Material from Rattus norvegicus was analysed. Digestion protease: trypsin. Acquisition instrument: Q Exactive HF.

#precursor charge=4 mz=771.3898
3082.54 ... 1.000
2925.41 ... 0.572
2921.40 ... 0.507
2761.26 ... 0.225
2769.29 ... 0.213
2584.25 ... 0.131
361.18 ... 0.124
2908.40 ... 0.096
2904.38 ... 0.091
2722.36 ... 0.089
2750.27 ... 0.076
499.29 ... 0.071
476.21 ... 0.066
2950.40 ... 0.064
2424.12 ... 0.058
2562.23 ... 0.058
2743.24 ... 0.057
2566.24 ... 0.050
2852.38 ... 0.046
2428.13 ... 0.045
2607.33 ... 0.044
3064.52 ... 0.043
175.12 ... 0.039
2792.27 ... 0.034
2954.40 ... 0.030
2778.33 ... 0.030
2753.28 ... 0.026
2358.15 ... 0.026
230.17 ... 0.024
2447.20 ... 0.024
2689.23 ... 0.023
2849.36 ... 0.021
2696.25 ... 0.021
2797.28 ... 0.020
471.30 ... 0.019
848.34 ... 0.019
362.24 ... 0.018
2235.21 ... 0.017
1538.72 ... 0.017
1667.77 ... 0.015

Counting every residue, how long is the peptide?
A total of 18 residues.

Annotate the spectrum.
175.12 y1 +R; 361.18 y3 +GE; 476.21 y4 +D; 848.34 y7 +QED; 1538.72 y10 +EK(tmtpro)E; 1667.77 y11 +E; 2358.15 y14 +K(tmtpro)EE; 2584.25 y16 +PE; 362.24 b1 +(tmtpro)-G; 499.29 b2 +H; 2235.21 b11; 2607.33 b14 +QED; 2722.36 b15 +D; 2908.40 b17 +GE; 2566.24 y16-H2O; 471.30 a2; 3082.54 precursor

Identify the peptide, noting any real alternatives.
- (tmtpro)-GHPEK(tmtpro)EEEEK(tmtpro)EQEDDGER [99%]